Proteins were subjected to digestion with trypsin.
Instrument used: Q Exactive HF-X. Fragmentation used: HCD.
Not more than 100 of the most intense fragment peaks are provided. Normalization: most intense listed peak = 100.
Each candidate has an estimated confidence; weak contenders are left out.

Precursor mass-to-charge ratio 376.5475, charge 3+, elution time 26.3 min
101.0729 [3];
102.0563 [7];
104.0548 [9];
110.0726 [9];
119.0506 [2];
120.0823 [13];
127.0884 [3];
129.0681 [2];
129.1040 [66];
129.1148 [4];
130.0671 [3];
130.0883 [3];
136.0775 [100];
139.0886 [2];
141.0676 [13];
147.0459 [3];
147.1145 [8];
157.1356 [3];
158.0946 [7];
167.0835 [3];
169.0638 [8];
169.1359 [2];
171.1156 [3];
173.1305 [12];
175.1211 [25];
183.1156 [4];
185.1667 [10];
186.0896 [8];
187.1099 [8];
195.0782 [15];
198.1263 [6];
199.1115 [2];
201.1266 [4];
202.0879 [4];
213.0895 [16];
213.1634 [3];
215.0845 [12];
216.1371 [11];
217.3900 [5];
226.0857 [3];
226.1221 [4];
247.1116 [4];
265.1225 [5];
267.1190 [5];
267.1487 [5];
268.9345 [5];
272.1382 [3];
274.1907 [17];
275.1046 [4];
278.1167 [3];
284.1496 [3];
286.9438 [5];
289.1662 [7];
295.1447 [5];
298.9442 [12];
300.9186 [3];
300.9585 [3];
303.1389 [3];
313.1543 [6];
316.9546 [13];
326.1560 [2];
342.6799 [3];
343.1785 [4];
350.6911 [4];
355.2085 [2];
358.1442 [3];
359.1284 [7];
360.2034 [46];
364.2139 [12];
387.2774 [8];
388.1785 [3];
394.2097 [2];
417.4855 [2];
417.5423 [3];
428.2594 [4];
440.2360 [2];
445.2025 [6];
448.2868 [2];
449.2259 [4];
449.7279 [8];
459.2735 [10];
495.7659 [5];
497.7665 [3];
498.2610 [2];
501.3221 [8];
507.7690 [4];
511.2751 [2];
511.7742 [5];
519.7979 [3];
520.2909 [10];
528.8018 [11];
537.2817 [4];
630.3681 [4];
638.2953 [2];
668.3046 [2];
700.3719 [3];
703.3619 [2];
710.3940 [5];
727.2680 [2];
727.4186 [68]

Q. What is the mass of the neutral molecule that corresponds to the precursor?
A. With 1.00728 as the proton mass, (m/z − 1.00728) × 3 = 1126.621 Da.

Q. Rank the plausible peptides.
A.
- ANSKPENLVR (high, 99%)

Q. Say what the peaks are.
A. 727.42 y6, 175.12 y1, 274.19 y2, 364.21 y6(2+), 528.80 y9(2+), 520.29 y9-17(2+), 501.32 y4, 169.06 b2-17, 186.09 b2, 387.28 y3, 102.06 Imm-E, 158.09 a2, 710.39 y6-17, 428.26 y7(2+), 630.37 y5, 129.11 Imm-R, 519.80 y9-18(2+), 355.21 y6-18(2+)

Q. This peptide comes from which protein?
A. protein acetyllysine N-acetyltransferase (KII88_02725, A0AB35FYM8, Leuconostoc gelidum), residues 109 to 118.